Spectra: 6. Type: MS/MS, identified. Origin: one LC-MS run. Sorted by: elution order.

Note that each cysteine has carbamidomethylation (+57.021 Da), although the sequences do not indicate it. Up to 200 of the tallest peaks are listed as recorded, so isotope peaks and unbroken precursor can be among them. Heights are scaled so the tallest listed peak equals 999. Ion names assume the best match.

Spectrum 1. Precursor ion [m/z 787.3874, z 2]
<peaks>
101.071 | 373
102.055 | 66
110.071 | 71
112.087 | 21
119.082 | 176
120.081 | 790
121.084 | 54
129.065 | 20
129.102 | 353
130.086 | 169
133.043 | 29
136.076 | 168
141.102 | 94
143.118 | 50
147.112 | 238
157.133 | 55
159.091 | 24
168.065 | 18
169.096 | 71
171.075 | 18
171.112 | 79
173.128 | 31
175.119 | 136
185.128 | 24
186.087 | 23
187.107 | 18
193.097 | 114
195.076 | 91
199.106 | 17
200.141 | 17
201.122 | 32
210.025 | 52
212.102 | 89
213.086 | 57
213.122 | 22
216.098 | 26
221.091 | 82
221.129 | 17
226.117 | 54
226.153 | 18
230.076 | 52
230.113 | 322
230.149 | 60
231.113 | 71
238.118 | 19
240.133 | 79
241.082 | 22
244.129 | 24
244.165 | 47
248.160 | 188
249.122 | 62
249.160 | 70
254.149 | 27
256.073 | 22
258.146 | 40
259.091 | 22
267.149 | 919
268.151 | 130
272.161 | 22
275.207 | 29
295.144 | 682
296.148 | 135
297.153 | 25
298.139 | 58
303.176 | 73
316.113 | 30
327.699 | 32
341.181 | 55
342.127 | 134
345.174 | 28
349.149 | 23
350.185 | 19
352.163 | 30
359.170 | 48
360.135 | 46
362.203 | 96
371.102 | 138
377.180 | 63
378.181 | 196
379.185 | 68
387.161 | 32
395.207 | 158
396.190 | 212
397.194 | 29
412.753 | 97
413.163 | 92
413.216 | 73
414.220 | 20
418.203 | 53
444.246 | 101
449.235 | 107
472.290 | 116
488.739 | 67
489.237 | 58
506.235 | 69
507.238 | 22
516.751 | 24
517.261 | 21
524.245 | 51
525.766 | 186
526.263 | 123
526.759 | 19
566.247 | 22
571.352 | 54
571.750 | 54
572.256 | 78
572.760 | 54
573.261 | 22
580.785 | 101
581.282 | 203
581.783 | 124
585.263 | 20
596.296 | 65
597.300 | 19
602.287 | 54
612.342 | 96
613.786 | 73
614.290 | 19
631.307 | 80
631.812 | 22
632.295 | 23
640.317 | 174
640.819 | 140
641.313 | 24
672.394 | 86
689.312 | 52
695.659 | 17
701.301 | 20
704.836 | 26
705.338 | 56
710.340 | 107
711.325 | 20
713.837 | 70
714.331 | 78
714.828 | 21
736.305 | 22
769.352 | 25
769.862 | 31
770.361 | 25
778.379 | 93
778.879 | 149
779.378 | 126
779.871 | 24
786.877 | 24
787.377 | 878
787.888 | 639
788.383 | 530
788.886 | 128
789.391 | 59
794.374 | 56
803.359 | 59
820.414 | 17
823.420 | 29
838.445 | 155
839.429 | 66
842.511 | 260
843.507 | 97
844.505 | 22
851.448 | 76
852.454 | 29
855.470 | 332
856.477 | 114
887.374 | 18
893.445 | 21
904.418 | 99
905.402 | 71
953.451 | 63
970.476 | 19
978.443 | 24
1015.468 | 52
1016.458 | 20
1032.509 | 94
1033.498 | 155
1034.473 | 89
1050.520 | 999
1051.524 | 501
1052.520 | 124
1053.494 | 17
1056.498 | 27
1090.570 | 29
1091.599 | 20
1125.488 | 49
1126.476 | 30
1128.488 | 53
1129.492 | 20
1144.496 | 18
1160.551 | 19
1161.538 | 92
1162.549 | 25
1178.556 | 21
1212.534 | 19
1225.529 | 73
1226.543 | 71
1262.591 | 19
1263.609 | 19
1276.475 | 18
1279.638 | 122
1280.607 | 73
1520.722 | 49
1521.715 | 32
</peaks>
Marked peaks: y1 (147.112) | y2 (248.160) | y3 (362.203) | y4 (449.235) | y5 (596.296) | y6 (710.340) | y7 (838.445) | y9 (1050.520) | y9++ (525.766) | y11 (1279.638) | y11++ (640.317) | b2 (295.144) | b3 (396.190) | b4 (524.245) | b12++ (714.331) | y1-H2O (129.102) | y1-NH3 (130.086) | y2-H2O (230.149) | y3-NH3 (345.174) | y9-H2O (1032.509) | y9-NH3 (1033.498) | y9-H2O++ (516.751) | y10-NH3 (1161.538) | y10-H2O++ (580.785) | y10-NH3++ (581.282) | y11-NH3 (1262.591) | y11-H2O++ (631.307) | b3-H2O (378.181) | b4-H2O (506.235) | a2 (267.149) | precursor-H2O++ (778.379) | precursor-NH3++ (778.879) | int. TQ-H2O (212.102) | int. PD (213.086) | int. NT (216.098) | int. FT-CO (221.129) | int. QP (226.117) | int. TQ (230.113) | int. FT-H2O (231.113) | int. DK (244.129) | int. FT (249.122) | int. PDK (341.181) | int. NFS (349.149) | int. FTQ-H2O (359.170) | int. FTQ (377.180) | imm Q (101.071) | imm F (120.081) | imm F 13C (121.084) | a2 13C (268.151) | b2 13C (296.148) | b2 13C2 (297.153) | b3-H2O 13C (379.185) | b3 13C (397.194) | b4-H2O 13C (507.238) | y9++ 13C (526.263) | y10-NH3++ 13C (581.783) | y5 13C (597.300) | y11-H2O++ 13C (631.812) | y11++ 13C (640.819) | b12++ 13C (714.828) | precursor-NH3++ 13C (779.378) | y9 13C (1051.524) | y9 13C2 (1052.520) | y10-NH3 13C (1162.549)
Likeliest peptide: FFTQPDKNFSNTK, 99%

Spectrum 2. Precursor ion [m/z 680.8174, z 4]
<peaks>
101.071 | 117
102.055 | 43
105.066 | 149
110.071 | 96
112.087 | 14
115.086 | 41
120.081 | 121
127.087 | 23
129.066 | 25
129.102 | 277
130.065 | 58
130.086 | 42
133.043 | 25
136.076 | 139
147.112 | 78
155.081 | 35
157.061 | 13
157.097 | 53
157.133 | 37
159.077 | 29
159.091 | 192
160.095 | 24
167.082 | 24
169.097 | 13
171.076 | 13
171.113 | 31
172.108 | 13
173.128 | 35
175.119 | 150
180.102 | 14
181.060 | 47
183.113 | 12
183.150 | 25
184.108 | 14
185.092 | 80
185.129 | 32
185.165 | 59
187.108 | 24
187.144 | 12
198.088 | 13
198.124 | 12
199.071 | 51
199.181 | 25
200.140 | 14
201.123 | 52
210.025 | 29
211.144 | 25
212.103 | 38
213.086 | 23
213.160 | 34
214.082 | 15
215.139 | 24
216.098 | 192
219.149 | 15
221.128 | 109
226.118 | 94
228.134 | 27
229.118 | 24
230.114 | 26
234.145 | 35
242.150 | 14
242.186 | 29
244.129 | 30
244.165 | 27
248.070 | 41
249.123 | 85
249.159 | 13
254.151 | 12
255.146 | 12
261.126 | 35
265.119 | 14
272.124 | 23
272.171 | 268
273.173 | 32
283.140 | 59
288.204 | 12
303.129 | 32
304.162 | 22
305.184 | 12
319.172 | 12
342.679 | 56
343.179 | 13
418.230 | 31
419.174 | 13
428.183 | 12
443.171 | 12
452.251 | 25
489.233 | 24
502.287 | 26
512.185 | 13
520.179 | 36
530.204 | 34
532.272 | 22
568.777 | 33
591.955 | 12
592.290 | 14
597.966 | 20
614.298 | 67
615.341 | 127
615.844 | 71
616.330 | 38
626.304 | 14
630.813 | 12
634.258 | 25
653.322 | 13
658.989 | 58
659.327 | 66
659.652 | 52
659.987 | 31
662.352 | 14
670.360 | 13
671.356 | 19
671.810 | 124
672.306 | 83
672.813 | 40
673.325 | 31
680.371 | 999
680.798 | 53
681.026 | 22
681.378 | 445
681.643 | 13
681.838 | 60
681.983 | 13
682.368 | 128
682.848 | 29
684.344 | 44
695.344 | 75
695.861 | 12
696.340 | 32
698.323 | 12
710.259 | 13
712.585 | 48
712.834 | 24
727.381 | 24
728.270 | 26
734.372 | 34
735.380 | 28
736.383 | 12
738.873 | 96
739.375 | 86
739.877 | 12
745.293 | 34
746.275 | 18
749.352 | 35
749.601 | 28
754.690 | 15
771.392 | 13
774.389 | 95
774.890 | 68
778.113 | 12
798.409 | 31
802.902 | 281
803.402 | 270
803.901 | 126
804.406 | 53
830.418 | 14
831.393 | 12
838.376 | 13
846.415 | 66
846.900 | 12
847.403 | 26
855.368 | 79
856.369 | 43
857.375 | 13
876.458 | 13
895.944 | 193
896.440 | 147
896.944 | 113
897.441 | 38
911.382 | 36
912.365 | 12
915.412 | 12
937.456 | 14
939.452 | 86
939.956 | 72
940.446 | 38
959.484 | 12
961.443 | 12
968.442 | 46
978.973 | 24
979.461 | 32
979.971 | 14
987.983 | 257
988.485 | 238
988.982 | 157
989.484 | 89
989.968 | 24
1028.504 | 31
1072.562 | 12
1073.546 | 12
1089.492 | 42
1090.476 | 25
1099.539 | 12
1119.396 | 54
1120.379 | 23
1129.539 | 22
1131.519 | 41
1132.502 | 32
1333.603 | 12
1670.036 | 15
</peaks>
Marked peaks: y1 (175.119) | y2 (272.171) | y5++ (319.172) | y8++ (502.287) | y10++ (615.341) | y12++ (738.873) | y13++ (774.389) | y14++ (802.902) | y15++ (895.944) | y16++ (939.452) | y17++ (987.983) | y17+++ (658.989) | b2 (216.098) | b3 (303.129) | b5 (520.179) | b7 (745.293) | y2-NH3 (255.146) | y17-H2O++ (978.973) | y17-NH3++ (979.461) | b2-H2O (198.088) | b2-NH3 (199.071) | b7-NH3 (728.270) | int. GPQ (283.140) | int. CGPQ (443.171) | imm Q (101.071) | imm E (102.055) | imm H (110.071) | imm R-NH3 (112.087) | imm C(cam) (133.043) | imm W (159.091) | imm W 13C (160.095) | y2 13C (273.173) | y10++ 13C (615.844) | y17+++ 13C (659.327) | y12++ 13C (739.375) | y12++ 13C2 (739.877) | y13++ 13C (774.890) | y14++ 13C (803.402) | y14++ 13C2 (803.901) | y14++ 13C3 (804.406) | y15++ 13C (896.440) | y15++ 13C2 (896.944) | y15++ 13C3 (897.441) | y16++ 13C (939.956) | y17-NH3++ 13C (979.971) | y17++ 13C (988.485) | y17++ 13C2 (988.982) | y17++ 13C3 (989.484)
Likeliest peptide: SQSCGPQPSWGASCPELRPHVEPR selected as M+1, 90%

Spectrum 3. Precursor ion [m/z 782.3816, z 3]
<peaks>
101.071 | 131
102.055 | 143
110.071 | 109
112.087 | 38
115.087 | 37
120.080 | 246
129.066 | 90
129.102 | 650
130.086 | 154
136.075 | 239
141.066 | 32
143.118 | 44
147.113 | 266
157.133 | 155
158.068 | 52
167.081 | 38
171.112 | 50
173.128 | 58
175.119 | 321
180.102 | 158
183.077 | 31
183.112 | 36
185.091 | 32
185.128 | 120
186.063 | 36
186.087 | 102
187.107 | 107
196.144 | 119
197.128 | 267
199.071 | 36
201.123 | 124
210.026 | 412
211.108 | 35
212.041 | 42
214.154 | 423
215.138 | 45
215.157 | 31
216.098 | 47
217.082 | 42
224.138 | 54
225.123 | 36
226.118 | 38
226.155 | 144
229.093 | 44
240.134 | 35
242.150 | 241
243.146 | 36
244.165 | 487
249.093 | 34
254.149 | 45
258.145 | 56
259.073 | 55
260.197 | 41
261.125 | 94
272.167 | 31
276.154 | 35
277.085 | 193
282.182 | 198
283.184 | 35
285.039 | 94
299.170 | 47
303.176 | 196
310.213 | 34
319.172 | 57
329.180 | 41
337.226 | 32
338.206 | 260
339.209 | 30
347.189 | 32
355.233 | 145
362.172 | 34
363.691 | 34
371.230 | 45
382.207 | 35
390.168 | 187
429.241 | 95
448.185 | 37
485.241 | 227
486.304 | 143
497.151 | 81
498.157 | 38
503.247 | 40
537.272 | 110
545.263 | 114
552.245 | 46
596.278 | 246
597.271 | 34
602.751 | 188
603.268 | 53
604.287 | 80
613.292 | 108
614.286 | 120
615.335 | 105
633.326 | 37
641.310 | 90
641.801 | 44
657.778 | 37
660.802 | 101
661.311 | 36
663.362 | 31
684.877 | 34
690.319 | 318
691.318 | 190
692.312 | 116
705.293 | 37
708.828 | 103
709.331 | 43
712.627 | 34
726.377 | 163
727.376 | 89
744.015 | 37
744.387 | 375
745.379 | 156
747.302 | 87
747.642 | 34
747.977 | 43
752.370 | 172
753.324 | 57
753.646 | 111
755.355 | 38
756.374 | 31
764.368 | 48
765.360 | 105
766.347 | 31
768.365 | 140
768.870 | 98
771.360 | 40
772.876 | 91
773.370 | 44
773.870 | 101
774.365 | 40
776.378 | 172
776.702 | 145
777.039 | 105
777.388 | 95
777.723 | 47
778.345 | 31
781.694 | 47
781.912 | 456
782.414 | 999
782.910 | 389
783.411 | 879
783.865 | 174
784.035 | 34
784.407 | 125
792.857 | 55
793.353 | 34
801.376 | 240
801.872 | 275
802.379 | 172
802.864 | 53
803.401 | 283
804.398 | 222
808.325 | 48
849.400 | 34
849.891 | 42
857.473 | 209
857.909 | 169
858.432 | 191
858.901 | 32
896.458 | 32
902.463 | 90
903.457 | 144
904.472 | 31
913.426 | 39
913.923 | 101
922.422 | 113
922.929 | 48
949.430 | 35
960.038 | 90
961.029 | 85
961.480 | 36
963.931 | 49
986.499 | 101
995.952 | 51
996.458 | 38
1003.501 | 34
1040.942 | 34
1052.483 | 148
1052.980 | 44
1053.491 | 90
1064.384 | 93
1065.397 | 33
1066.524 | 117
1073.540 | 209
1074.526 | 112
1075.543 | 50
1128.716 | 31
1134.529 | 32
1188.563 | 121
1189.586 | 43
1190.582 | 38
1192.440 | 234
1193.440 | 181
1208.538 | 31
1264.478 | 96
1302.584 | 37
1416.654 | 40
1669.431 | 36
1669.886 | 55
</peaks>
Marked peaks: y1 (147.113) | y2 (244.165) | y4 (486.304) | y5 (615.335) | y7 (857.473) | y7++ (429.241) | y8 (986.499) | y9 (1073.540) | y9++ (537.272) | y10 (1188.563) | y12 (1416.654) | y12++ (708.828) | y13++ (772.876) | y14++ (801.376) | y15++ (857.909) | y16++ (922.422) | y17++ (995.952) | y18++ (1052.483) | b2 (242.150) | b3 (355.233) | b6 (744.387) | y1-H2O (129.102) | y1-NH3 (130.086) | y2-H2O (226.155) | y5-H2O++ (299.170) | y6-H2O++ (363.691) | y14-NH3++ (792.857) | y15-NH3++ (849.400) | y16-H2O++ (913.426) | y16-NH3++ (913.923) | b2-H2O (224.138) | b2-NH3 (225.123) | b3-H2O (337.226) | b3-NH3 (338.206) | b4-NH3 (485.241) | b5-H2O (613.292) | b5-NH3 (614.286) | b6-H2O (726.377) | a1 (101.071) | a2 (214.154) | precursor-H2O+++ (776.378) | precursor-NH3+++ (776.702) | int. LM(ox)E (390.168) | imm E (102.055) | a2 13C (215.157) | b3-NH3 13C (339.209) | y12++ 13C (709.331) | b6-H2O 13C (727.376) | precursor-NH3+++ 13C (777.039) | y14-NH3++ 13C (793.353) | y14++ 13C (801.872) | y14++ 13C2 (802.379) | y16++ 13C (922.929) | y17++ 13C (996.458) | y18++ 13C (1052.980) | y18++ 13C2 (1053.491)
Likeliest peptide: QLLM(ox)ELGQNNDSEIEENKPK, 99%

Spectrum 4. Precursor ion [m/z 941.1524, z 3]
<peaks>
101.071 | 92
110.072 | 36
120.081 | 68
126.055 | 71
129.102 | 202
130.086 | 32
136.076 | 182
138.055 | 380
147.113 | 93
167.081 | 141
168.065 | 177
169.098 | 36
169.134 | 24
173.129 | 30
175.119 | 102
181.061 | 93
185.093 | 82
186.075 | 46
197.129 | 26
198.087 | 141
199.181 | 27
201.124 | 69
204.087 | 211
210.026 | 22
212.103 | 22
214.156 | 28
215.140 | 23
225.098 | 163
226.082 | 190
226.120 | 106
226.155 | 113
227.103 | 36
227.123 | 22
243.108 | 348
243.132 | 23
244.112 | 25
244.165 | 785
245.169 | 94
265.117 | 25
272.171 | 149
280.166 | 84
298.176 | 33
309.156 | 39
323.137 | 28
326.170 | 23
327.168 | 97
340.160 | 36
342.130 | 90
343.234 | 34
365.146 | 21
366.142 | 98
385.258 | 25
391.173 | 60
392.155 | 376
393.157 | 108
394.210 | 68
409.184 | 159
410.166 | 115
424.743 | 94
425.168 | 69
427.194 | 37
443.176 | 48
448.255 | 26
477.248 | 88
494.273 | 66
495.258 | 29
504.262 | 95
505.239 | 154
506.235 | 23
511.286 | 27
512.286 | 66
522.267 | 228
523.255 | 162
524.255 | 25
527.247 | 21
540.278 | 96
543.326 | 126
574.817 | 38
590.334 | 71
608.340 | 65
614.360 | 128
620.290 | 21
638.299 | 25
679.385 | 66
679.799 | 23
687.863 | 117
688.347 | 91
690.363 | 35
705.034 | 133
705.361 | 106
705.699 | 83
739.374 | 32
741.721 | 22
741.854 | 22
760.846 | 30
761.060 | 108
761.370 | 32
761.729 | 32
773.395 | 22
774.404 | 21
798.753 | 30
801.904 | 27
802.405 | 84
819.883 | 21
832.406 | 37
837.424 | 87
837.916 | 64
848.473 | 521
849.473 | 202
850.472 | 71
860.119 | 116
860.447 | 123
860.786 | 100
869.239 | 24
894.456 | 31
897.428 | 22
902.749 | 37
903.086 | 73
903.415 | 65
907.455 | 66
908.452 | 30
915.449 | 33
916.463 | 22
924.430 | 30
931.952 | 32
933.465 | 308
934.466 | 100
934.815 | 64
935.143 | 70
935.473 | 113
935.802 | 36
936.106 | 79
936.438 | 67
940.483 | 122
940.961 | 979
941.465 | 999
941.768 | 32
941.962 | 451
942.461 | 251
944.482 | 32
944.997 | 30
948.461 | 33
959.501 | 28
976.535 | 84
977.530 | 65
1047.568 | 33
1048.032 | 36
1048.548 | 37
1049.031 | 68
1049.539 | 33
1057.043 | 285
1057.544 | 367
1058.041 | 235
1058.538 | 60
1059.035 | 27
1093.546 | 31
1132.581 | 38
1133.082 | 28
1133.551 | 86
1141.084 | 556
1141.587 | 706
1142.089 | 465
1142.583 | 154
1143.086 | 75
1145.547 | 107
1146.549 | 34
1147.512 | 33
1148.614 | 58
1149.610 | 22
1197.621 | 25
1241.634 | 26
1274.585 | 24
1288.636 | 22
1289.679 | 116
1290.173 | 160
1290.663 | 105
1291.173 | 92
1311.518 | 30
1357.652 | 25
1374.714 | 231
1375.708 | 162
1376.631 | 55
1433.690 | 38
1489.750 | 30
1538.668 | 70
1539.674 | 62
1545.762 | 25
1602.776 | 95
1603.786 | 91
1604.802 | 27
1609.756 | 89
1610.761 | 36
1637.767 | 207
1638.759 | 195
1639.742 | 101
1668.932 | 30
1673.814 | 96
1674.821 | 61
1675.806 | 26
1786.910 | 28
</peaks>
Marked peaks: y1 (175.119) | y2 (272.171) | y3 (385.258) | y5 (543.326) | y6 (614.360) | y8 (848.473) | y8++ (424.743) | y9 (976.535) | y10 (1047.568) | y11 (1148.614) | y11++ (574.817) | y13 (1374.714) | y13++ (687.863) | y15 (1545.762) | y15++ (773.395) | y16 (1602.776) | y16++ (801.904) | y17 (1673.814) | y17++ (837.424) | y18 (1786.910) | y19++ (944.482) | y21++ (1057.043) | y23++ (1141.084) | y24++ (1197.621) | y26++ (1289.679) | y26+++ (860.119) | b2 (243.108) | b3 (340.160) | b4 (427.194) | b5 (540.278) | b9 (933.465) | y9-NH3 (959.501) | y21-H2O++ (1048.032) | y21-NH3++ (1048.548) | y23-NH3++ (1132.581) | b2-H2O (225.098) | b2-NH3 (226.082) | b3-NH3 (323.137) | b4-H2O (409.184) | b4-NH3 (410.166) | b5-H2O (522.267) | b5-NH3 (523.255) | b7-H2O (690.363) | a1 (101.071) | a5 (512.286) | precursor-H2O+++ (934.815) | int. PS-H2O (167.081) | int. PA (169.098) | int. SL-CO (173.129) | int. PS (185.093) | int. TL-H2O (197.129) | int. SL (201.124) | int. NP (212.103) | int. TL (215.140) | int. PQ (226.120) | int. PE (227.103) | int. PSL-H2O (280.166) | int. PSL (298.176) | int. PQT-H2O (309.156) | int. PQT (327.168) | int. PAPQ (394.210) | int. PAPQT (495.258) | int. PQTLA (511.286) | int. PETAQ (527.247) | int. PAPQTL (608.340) | imm H (110.072) | int. PQ 13C (227.123) | b2 13C (244.112) | b5-NH3 13C (524.255) | y16++ 13C (802.405) | y8 13C (849.473) | y8 13C2 (850.472) | y26+++ 13C (860.447) | y26+++ 13C2 (860.786) | b9 13C (934.466) | precursor-H2O+++ 13C (935.143) | precursor-H2O+++ 13C2 (935.473) | precursor-H2O+++ 13C3 (935.802) | y9 13C (977.530) | y21++ 13C (1057.544) | y21++ 13C2 (1058.041) | y21++ 13C3 (1058.538) | y23-NH3++ 13C (1133.082) | y23++ 13C (1141.587) | y23++ 13C2 (1142.089) | y23++ 13C3 (1142.583) | y11 13C (1149.610) | y26++ 13C (1290.173) | y13 13C (1375.708) | y16 13C (1603.786) | y16 13C2 (1604.802) | y17 13C (1674.821)
Likeliest peptide: QNPSLPAPQTLAGGNPETAQPHAGTLPR selected as M+1, 90%

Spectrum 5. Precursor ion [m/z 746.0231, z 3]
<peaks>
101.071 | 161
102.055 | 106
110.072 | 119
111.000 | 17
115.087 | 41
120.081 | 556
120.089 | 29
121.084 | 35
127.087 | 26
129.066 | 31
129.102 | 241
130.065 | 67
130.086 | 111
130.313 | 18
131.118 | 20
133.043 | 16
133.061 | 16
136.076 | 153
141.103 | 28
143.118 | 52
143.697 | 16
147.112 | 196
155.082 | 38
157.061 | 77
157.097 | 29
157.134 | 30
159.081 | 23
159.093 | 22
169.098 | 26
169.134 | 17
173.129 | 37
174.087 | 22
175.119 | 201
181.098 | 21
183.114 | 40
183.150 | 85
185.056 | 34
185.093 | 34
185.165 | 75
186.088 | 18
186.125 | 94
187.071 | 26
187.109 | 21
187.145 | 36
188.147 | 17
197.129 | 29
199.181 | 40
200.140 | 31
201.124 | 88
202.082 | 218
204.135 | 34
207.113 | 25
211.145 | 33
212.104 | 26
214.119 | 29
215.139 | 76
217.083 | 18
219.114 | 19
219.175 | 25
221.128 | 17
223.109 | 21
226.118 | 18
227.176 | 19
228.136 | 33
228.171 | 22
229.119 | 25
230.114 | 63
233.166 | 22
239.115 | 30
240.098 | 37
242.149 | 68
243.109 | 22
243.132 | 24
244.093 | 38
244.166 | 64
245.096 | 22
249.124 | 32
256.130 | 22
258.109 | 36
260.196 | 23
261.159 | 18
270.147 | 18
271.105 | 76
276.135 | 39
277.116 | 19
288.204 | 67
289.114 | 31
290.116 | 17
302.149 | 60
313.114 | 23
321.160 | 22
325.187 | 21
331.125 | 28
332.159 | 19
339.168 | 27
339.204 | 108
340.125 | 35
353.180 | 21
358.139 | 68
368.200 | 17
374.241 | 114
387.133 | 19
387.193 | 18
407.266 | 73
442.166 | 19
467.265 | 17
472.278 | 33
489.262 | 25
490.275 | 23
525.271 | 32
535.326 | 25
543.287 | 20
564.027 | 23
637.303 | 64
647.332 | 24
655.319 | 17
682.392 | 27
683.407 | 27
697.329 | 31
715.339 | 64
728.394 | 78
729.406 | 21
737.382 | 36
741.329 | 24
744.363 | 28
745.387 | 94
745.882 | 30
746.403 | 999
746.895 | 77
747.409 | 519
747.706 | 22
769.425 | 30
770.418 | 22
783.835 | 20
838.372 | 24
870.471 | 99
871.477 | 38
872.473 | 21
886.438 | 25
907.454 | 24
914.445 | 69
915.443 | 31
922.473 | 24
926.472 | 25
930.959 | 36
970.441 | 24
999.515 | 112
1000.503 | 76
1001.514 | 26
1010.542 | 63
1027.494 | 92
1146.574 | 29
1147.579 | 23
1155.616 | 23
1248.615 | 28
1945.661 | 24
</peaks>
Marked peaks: y1 (147.112) | y2 (260.196) | y3 (407.266) | y3++ (204.135) | y4 (535.326) | y5 (682.392) | y6 (769.425) | y7 (870.471) | y8 (999.515) | y9 (1146.574) | y15++ (930.959) | b2 (202.082) | b3 (289.114) | y1-H2O (129.102) | y1-NH3 (130.086) | b2-NH3 (185.056) | b3-H2O (271.105) | b4-H2O (358.139) | a2 (174.087) | int. PLQ (339.204) | int. PLQQM(ox)T (715.339) | imm Q (101.071) | imm E (102.055) | imm F (120.081) | imm F 13C (121.084) | y7 13C (871.477) | y7 13C2 (872.473) | y9 13C (1147.579)
Likeliest peptide: SNSSPLQQM(ox)TFETSFQFLK, 99%

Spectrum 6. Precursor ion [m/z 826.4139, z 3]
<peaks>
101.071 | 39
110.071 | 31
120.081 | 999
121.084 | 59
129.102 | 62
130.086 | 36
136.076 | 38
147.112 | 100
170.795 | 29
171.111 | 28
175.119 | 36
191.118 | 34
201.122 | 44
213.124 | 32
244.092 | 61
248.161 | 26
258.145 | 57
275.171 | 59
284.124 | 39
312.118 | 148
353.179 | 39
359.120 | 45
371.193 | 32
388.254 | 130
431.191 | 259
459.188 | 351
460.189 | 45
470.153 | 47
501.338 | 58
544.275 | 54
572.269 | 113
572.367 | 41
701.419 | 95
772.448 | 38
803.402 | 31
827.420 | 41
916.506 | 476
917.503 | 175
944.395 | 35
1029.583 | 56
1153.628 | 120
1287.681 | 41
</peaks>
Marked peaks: y1 (147.112) | y2 (275.171) | y3 (388.254) | y4 (501.338) | y5 (572.367) | y6 (701.419) | y7 (772.448) | y9 (916.506) | y10 (1029.583) | y13 (1287.681) | y1-H2O (129.102) | y1-NH3 (130.086) | y2-NH3 (258.145) | b3-NH3 (312.118) | b4-NH3 (459.188) | b5-NH3 (572.269) | b8-NH3 (944.395) | a1 (101.071) | int. LG (171.111) | int. SL (201.122) | int. EN (244.092) | int. NED (359.120) | imm F (120.081) | imm F 13C (121.084) | b4-NH3 13C (460.189) | y9 13C (917.503)
Likeliest peptide: QEAFLENEDLGNSLGSAEALLQK selected as M+1, 90%

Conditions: The sample was obtained from Homo sapiens. Sample details: strain: primary erythroid progenitor (CFU-E) cells; material: whole cell lysate; clinical group: healthy donor; treatment: unstimulated, growth factor deprived; method: label-free LC-MS/MS, Q Exactive. The peptides result from digestion with trypsin. These are HCD spectra.